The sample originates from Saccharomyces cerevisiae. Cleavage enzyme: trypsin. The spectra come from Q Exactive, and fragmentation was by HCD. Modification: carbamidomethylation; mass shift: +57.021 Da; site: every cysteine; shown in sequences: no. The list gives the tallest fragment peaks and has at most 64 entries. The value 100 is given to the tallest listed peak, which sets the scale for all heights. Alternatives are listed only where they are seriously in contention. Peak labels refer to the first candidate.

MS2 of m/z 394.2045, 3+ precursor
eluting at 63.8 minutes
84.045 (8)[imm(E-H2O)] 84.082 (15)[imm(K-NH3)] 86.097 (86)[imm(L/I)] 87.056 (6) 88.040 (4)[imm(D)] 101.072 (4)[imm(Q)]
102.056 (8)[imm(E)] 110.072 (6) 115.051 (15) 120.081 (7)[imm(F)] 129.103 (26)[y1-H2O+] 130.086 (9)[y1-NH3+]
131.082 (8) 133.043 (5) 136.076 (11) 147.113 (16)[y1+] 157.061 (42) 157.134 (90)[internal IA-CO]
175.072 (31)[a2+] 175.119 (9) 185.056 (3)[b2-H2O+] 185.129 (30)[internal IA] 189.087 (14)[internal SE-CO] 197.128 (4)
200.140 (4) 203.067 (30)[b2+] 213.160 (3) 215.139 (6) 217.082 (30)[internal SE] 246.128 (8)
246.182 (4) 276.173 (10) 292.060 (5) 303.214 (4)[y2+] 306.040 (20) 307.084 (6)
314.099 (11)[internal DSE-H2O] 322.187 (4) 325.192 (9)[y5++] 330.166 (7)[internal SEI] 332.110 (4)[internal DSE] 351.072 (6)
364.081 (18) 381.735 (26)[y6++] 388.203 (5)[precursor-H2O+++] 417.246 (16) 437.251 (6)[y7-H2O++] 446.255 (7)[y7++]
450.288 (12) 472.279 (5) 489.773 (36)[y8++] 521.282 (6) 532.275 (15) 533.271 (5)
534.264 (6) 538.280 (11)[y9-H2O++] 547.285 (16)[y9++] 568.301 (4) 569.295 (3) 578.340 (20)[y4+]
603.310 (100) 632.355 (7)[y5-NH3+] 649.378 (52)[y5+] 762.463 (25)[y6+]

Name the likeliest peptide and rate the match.
1. SDSEIAQFRK (prob. 0.99)